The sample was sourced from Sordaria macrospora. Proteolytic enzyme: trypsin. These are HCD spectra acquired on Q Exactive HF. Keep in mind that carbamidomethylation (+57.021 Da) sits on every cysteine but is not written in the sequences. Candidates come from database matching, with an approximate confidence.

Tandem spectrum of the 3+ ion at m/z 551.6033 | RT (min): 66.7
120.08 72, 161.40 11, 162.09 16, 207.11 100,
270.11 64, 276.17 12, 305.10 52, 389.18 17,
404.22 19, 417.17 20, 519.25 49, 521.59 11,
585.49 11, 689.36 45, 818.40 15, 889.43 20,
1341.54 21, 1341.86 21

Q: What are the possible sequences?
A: SFPGDFIAEGLDQTR
Probability: 99%
Not ruled out: none found

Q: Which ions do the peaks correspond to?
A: 120.08 Imm-F, 207.11 a2, 270.11 internal PGD, 276.17 y2, 389.18 b4, 404.22 y3, 417.17 internal FPGD, 519.25 y4, 689.36 y6, 818.40 y7, 889.43 y8

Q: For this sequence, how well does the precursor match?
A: theoretical_mz=551.6020; error=+2.3 ppm.